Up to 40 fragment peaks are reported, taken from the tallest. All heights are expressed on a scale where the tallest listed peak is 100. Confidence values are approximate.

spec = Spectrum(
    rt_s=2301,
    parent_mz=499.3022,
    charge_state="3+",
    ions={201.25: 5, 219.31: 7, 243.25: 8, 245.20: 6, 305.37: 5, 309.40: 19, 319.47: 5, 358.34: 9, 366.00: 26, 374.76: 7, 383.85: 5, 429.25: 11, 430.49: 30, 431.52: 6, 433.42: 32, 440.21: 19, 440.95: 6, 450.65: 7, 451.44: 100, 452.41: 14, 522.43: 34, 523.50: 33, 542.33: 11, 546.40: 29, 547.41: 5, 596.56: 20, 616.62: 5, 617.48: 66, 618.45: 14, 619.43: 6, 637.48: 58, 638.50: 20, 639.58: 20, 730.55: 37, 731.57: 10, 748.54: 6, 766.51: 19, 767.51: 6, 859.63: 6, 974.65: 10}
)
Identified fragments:
y1: 451.44
y2: 522.43
y3: 637.48
y3^2: 319.47
y4: 766.51
y4^2: 383.85
y5^2: 440.21
b2: 546.40
b3: 617.48
b3^2: 309.40
b4: 730.55
b4^2: 366.00
b5: 859.63
b5^2: 430.49
b6: 974.65
y4-H2O: 748.54
y4-H2O^2: 374.76
b1 or y1-H2O: 433.42
y1 iso1: 452.41
b2 iso1: 547.41
b3 iso1: 618.45
y3 iso1: 638.50
b4 iso1: 731.57
y4 iso1: 767.51
Candidates: {"[iTRAQ8plex]-QLALEDAK[iTRAQ8plex]": "99%"}
Formula: C52[13C]14H114N16[15N]2O20
Theoretical neutral mass: 1494.8867 Da
Mass error: -1.3 ppm
Share of listed intensity explained: 78%
Bond coverage: 6 of 7
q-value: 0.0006
Measured neutral mass: 1494.885 Da
Residues whose order the peaks leave open: Q1-L2

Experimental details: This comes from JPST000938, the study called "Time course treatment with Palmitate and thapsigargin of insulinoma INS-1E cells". Species sampled: Rattus rattus. Sample conditions: material: INS-1E insulinoma cells; strain: INS-1E. The peptides result from digestion with trypsin. The spectra come from LTQ Orbitrap Velos, and fragmentation was by CID. Fragment m/z values are accurate only to about 0.5.